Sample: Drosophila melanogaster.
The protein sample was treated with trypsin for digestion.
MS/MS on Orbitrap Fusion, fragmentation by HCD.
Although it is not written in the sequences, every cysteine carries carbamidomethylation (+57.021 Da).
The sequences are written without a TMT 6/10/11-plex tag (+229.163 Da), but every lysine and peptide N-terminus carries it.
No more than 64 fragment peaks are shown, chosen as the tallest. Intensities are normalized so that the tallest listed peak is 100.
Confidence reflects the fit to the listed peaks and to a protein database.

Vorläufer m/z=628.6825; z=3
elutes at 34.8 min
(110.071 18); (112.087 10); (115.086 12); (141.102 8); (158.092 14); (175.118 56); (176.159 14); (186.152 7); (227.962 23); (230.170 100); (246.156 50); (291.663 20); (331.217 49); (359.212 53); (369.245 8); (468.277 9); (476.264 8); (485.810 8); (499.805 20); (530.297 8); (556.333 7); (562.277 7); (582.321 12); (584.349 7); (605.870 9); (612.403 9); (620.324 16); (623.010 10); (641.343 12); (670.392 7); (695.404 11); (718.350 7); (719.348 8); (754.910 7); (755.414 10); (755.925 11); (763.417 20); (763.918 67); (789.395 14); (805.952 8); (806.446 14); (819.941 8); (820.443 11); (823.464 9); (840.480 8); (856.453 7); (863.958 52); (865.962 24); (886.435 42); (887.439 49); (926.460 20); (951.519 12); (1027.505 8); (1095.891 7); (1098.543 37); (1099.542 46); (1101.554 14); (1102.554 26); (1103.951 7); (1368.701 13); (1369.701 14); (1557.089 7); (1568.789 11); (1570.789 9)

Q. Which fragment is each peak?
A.
mz,ion
175.118,y1
246.156,y2
718.350,y7
886.435,y9
763.417,y13++
359.212,b1
641.343,b4
499.805,b5++
755.414,b11++
819.941,b12++
158.092,y1-NH3
754.910,y13-NH3++
331.217,a1
623.010,precursor-NH3+++
112.087,immonium R-NH3
230.170,whole tag
820.443,b12++ isotope

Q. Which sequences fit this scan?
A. EPANKPAATNGEAR
How sure: 0.99
Could also be: none

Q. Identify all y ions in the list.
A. y1, y2, y7, y9 and y13.

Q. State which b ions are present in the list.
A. b1, b4, b5, b11 and b12.

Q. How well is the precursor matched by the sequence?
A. Taking 628.6828 as the calculated m/z, the error equals -0.5 ppm.